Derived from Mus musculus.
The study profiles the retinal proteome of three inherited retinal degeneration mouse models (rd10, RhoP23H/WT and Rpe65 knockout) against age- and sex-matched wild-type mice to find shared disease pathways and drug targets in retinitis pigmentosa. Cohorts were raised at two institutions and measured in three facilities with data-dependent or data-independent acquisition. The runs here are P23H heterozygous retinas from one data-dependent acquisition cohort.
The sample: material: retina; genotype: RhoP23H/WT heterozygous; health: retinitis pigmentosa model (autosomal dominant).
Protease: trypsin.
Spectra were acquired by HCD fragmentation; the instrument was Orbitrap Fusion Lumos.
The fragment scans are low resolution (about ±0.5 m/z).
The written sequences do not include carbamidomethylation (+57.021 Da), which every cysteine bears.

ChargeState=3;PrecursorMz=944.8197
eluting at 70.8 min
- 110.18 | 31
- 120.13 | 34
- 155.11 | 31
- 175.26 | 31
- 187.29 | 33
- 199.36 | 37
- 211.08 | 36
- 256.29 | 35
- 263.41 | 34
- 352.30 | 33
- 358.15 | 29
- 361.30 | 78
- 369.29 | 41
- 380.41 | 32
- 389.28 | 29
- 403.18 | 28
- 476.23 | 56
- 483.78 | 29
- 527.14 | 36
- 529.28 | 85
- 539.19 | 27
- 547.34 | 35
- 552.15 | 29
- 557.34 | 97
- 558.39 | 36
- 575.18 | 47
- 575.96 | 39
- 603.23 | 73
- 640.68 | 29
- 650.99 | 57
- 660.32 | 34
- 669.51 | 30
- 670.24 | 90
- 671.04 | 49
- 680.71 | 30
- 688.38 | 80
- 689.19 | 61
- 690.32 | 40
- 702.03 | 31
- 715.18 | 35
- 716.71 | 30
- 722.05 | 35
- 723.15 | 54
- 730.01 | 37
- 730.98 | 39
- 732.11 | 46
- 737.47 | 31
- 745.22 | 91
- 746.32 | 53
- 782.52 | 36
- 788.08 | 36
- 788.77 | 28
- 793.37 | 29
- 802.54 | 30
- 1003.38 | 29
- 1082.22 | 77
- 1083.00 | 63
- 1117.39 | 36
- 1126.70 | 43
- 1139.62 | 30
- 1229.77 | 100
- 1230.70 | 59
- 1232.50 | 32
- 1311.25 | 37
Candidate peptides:
  LPGTWDPATHQGGNGILLEGELVDVSR via the M+1 peak: 40%
  LPGTWDPATHQGGN[Deamidated]GILLEGELVDVSR: 30%
  LPGTWDPATHQ[Deamidated]GGNGILLEGELVDVSR: 15%
Source protein: Arpin (Arpin, Q9D0A3)
Position in protein: 20-46
Species: Mus musculus
Precursor neutral mass: 2831.437 Da (M+1 peak)
Fragment annotation, taking the likeliest candidate:
- 110.18 | 31 [immonium H]
- 120.13 | 34 [?]
- 155.11 | 31 [?]
- 175.26 | 31 [y1]
- 187.29 | 33 [?]
- 199.36 | 37 [?]
- 211.08 | 36 [b2]
- 256.29 | 35 [?]
- 263.41 | 34 [?]
- 352.30 | 33 [?]
- 358.15 | 29 [?]
- 361.30 | 78 [y3]
- 369.29 | 41 [b4]
- 380.41 | 32 [?]
- 389.28 | 29 [?]
- 403.18 | 28 [?]
- 476.23 | 56 [y4]
- 483.78 | 29 [?]
- 527.14 | 36 [?]
- 529.28 | 85 [?]
- 539.19 | 27 [b10²⁺]
- 547.34 | 35 [?]
- 552.15 | 29 [?]
- 557.34 | 97 [?]
- 558.39 | 36 [?]
- 575.18 | 47 [y5]
- 575.96 | 39 [?]
- 603.23 | 73 [?]
- 640.68 | 29 [?]
- 650.99 | 57 [?]
- 660.32 | 34 [?]
- 669.51 | 30 [?]
- 670.24 | 90 [b6]
- 671.04 | 49 [?]
- 680.71 | 30 [?]
- 688.38 | 80 [y6]
- 689.19 | 61 [?]
- 690.32 | 40 [?]
- 702.03 | 31 [?]
- 715.18 | 35 [?]
- 716.71 | 30 [b14²⁺]
- 722.05 | 35 [?]
- 723.15 | 54 [?]
- 730.01 | 37 [?]
- 730.98 | 39 [?]
- 732.11 | 46 [?]
- 737.47 | 31 [?]
- 745.22 | 91 [b15²⁺]
- 746.32 | 53 [?]
- 782.52 | 36 [?]
- 788.08 | 36 [?]
- 788.77 | 28 [?]
- 793.37 | 29 [b16-NH3²⁺ or b16-H2O²⁺]
- 802.54 | 30 [?]
- 1003.38 | 29 [y9]
- 1082.22 | 77 [?]
- 1083.00 | 63 [?]
- 1117.39 | 36 [?]
- 1126.70 | 43 [?]
- 1139.62 | 30 [?]
- 1229.77 | 100 [y11]
- 1230.70 | 59 [y11 M+1]
- 1232.50 | 32 [y23²⁺]
- 1311.25 | 37 [y25²⁺]